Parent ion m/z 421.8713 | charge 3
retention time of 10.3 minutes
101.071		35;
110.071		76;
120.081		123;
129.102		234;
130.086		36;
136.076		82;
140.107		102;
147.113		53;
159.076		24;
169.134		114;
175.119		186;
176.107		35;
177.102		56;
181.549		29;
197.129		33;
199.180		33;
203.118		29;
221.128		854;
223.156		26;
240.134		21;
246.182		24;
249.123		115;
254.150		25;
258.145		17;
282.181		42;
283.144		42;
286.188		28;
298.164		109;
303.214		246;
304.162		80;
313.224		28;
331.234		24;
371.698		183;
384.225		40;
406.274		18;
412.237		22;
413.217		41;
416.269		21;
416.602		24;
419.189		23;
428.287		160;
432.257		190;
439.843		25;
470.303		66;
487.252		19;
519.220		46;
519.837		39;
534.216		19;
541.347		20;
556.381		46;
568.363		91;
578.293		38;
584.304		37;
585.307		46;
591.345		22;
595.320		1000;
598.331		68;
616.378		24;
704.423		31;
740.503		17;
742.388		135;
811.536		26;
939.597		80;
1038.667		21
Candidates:
1. IIC(cam)NTKDN(deam)ER (75%)
Observed mass: 1262.592 Da
Peak annotations: y1+ 175.12 | a2+ 199.18 | y2+ 304.16 | y3+ 419.19 | y8++ 519.22 | y4+ 534.22

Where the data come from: Organisms in this study: Escherichia coli and Homo sapiens. Conditions of this sample: strain: A549; material: cells; treatment: no fixation; dose: 1 mM labeling reagent; time: 30 min labeling; medium: Ham's F-12K with 10% FBS. The protein sample was treated with trypsin for digestion. Acquisition details: instrument Orbitrap Eclipse, fragmentation HCD.